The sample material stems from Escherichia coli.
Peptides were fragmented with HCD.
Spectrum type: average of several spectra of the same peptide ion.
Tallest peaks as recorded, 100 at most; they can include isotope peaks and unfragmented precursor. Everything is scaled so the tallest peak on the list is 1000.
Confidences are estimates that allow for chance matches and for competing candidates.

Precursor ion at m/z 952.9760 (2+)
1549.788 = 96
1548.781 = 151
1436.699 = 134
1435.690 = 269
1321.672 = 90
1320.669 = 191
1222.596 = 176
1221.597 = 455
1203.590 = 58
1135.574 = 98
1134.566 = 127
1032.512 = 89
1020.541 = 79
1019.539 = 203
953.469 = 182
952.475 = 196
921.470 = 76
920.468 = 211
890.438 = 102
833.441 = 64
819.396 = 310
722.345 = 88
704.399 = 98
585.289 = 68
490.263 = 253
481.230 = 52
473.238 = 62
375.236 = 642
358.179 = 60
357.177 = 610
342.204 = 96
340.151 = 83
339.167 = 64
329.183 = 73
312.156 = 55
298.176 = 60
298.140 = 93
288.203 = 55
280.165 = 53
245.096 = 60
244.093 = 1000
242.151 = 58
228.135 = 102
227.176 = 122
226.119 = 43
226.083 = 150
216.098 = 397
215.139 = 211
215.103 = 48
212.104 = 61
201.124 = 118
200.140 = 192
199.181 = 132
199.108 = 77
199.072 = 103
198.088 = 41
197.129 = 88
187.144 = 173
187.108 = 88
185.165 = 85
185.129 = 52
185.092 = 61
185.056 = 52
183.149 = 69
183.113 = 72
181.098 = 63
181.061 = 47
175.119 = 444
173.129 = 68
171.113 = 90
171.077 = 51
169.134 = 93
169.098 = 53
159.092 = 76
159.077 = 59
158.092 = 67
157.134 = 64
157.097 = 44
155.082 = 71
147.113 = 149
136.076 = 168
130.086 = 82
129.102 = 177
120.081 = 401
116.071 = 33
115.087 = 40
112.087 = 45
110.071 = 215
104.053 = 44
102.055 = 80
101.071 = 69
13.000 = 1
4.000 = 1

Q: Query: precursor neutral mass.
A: The m/z less the proton mass (1.00728), all multiplied by 2, is 1903.937 Da.

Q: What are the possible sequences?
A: NELLDVSDVSETIN[Deamidated]SIR (0.99)

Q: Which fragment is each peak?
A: E immonium 102.06 | R-NH3 immonium 112.09 | y1-NH3 158.09 | int VS-H2O 169.10 | int SI-CO 173.13 | y1 175.12 | int SI-H2O 183.11 | int VS 187.11 | int TI-CO 187.14 | int TI-H2O 197.13 | int LL-CO 199.18 | int SI 201.12 | int DV 215.10 | int TI 215.14 | a2 216.10 | b2-H2O 226.08 | int LL 227.18 | b2 244.09 | b2 iso1 245.10 | y2 288.20 | a3 329.18 | b3-H2O 339.17 | b3-NH3 340.15 | int LLD 342.20 | b3 357.18 | b3 iso1 358.18 | y3 375.24 | y4-NH3 473.24 | y4 490.26 | b5 585.29 | y6 704.40 | y7 833.44 | y8 920.47 | y8 iso1 921.47 | y9 1019.54 | y9 iso1 1020.54 | y10 1134.57 | y10 iso1 1135.57 | y11-H2O 1203.59 | y11 1221.60 | y11 iso1 1222.60 | y12 1320.67 | y12 iso1 1321.67 | y13 1435.69 | y13 iso1 1436.70 | y14 1548.78 | y14 iso1 1549.79

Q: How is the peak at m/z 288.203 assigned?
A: The peak at m/z 288.203 is y2: the last 2 residues (IR), charge 1+.